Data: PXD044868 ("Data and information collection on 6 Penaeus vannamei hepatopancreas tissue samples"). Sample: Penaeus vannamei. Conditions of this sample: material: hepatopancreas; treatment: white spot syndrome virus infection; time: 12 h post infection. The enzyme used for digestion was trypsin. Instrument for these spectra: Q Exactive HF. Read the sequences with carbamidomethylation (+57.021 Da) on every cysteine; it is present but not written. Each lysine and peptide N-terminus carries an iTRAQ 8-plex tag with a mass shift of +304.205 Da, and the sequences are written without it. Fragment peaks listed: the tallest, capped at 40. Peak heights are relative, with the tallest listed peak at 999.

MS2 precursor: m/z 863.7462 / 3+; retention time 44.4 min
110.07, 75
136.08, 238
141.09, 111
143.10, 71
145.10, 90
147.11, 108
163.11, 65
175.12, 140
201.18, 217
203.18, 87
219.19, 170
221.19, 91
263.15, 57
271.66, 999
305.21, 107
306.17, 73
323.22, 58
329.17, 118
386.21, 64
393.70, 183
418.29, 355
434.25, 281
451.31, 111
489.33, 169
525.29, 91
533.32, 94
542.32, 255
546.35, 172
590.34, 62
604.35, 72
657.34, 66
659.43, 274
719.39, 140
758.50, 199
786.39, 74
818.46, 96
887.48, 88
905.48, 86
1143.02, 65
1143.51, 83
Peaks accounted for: y4++ = 271.66, b1+ = 434.25, y4+ = 542.32, Y immonium = 136.08, y6++ = 393.70, b4+ = 719.39, y1+ = 175.12, y5++ = 329.17, b5+ = 818.46, b2+ = 533.32, y4-NH3+ = 525.29, b6-H2O+ = 887.48, b6+ = 905.48, y6+ = 786.39, y5+ = 657.34, b3+ = 590.34, y4-NH3++ = 263.15
Call: EVGEVSYVEMFNDEN(deam)NRPR
ID confidence: 99%
Monoisotopic mass: 2588.2120 Da
Precursor error: +1.8 ppm
Matched intensity: 52%
Bonds covered: 10 of 18
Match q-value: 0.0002
Taxon: Penaeus vannamei
Precursor neutral mass: 2588.217 Da